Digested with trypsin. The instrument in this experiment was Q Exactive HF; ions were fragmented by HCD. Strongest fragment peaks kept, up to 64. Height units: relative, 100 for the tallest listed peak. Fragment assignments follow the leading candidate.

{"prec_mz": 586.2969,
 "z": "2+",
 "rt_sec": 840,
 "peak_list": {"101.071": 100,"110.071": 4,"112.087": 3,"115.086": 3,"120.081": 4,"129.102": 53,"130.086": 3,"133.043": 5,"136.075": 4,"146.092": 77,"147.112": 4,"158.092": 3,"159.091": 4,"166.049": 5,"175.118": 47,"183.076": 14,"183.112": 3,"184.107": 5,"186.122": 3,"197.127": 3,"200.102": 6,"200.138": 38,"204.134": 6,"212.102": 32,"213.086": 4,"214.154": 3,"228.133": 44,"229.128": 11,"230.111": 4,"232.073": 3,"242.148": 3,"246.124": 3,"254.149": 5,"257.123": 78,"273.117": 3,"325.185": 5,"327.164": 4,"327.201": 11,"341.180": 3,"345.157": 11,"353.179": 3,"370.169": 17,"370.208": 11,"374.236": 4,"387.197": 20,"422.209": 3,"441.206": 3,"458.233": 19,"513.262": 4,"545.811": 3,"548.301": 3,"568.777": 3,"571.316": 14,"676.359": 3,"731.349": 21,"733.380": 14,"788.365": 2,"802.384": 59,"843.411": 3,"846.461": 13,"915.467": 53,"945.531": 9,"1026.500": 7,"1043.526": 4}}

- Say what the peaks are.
  175.118,y1
387.197,y3
458.233,y4
571.316,y5
731.349,y6
802.384,y7
915.467,y8
1043.526,y9
257.123,b2
370.208,b3
158.092,y1-NH3
273.117,y2-NH3
370.169,y3-NH3
441.206,y4-NH3
1026.500,y9-NH3
513.262,y9-H2O^2+
353.179,b3-NH3
101.071,a1
229.128,a2
213.086,internal PD
214.154,internal QI-CO
232.073,internal AC[Carbamidomethyl]
242.148,internal QI
345.157,internal IAC[Carbamidomethyl]
112.087,immonium R-NH3
133.043,immonium C(cam)

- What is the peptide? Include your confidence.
    [Carbamidomethyl]-AQIAC[Carbamidomethyl]LAPDR [high]